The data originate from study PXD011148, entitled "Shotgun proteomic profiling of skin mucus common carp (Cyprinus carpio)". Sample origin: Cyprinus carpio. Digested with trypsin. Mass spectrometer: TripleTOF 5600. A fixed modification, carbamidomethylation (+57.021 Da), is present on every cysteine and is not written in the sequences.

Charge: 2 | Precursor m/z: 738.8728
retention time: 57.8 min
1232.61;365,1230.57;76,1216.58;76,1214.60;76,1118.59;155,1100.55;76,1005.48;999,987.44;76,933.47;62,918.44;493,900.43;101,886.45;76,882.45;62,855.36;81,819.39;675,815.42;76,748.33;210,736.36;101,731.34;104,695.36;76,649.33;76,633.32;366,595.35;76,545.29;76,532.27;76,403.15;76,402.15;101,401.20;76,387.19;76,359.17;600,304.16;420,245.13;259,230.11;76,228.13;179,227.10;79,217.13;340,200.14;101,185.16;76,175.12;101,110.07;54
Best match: MINLSVADTIDER [99%]
PTMs: none
Formula: C61H105N17O23S
Error: +1.4 ppm
Bonds covered: 10 of 12
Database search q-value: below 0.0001
Observed mass: 1475.731 Da
Identified fragments: y9 at 1005.48, y7 at 819.39, b3 at 359.17, y8 at 918.44, y2 at 304.16, y5 at 633.32, y11 at 1232.61, a2 at 217.13, b2 at 245.13, y6 at 748.33, internal IN at 228.13, y10 at 1118.59, y1 at 175.12, internal IN-CO at 200.14, y8-H2O at 900.43, internal ADTI at 401.20, y4 at 532.27, y10-H2O at 1100.55, y11-H2O at 1214.60